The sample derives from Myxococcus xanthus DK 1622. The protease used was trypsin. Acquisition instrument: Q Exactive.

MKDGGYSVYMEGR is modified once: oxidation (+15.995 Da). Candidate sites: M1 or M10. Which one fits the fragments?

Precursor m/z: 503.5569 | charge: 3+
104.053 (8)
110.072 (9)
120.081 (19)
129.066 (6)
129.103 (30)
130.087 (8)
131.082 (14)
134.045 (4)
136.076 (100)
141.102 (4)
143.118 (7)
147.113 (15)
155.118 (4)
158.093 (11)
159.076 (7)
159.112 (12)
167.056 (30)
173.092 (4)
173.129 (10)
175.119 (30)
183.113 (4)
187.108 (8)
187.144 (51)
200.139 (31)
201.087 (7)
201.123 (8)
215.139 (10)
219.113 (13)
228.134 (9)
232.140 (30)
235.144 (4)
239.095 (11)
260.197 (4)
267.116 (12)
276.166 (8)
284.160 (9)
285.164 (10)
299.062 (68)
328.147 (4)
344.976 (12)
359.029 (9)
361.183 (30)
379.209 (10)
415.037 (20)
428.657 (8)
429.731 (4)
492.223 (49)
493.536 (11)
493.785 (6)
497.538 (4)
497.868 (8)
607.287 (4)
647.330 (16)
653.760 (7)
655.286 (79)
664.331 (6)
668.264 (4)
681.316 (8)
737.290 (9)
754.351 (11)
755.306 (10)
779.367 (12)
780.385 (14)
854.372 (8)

M1, not M10, is consistent with y5+ at 655.286, y6+ at 754.351 and b7+ at 755.306. The residue carrying it is M1: M[+15.9949]KDGGYSVYMEGR.

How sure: 0.99
Interpreted peaks: Imm-M at 104.053, Imm-Y at 136.076, y1-NH3+ at 158.093, y1+ at 175.119, y2+ at 232.140, y5++ at 328.147, y3+ at 361.183, y4+ at 492.223, y5+ at 655.286, b6+ at 668.264, y12++ at 681.316, b7-H2O+ at 737.290, y6+ at 754.351, b7+ at 755.306, b8+ at 854.372